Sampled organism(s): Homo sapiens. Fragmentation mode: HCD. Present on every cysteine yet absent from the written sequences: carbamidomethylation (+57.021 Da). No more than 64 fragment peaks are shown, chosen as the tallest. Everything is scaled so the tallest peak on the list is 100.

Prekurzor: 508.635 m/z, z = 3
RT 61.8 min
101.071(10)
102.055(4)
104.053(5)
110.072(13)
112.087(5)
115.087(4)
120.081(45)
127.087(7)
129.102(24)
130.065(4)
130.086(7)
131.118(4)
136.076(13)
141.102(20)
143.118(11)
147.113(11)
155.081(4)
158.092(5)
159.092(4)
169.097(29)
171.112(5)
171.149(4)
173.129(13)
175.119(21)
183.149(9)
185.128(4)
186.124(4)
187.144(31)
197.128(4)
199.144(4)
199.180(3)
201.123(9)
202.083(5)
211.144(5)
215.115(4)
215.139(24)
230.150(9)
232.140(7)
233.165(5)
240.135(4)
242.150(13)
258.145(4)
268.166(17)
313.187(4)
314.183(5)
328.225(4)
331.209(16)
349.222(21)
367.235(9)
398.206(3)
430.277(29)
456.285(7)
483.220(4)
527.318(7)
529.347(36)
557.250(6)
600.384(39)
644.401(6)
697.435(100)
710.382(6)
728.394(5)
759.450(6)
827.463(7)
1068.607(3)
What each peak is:
  175.119 y(1) +R
  232.140 y(2) +G
  331.209 y(3) +V
  430.277 y(4) +V
  529.347 y(5) +V
  600.384 y(6) +A
  697.435 y(7) +P
  349.222 y(7)^2
  1068.607 y(11)
  215.139 b(2) +TL
  328.225 b(3) +L
  456.285 b(4) +Q
  527.318 b(5) +A
  728.394 b(7) +SN
  827.463 b(8) +V
  158.092 y(1)-NH3
  215.115 y(2)-NH3
  314.183 y(3)-NH3
  197.128 b(2)-H2O
  710.382 b(7)-H2O
  187.144 a(2)
  141.102 internal PA-CO
  143.118 internal AV-CO
  169.097 internal PA
  171.112 internal AV
  171.149 internal VV-CO
  199.144 internal VV
  202.083 internal SN
  242.150 internal LQ
  268.166 internal VPA
  313.187 internal LQA
  367.235 internal VPAV
  398.206 internal SNVP
  101.071 imm Q
  112.087 imm R-NH3
Potential peptides:
  TLLQASNVPAVVVGR - 99%
Formula: C67H118N20O20; Calculated mass: 1522.8831 Da; Matched intensity: 68%; Cleavages seen: 12 of 14; Protein: Mannose-P-dolichol utilization defect 1 protein (MPDU1, O75352); Neutral mass: 1522.883 Da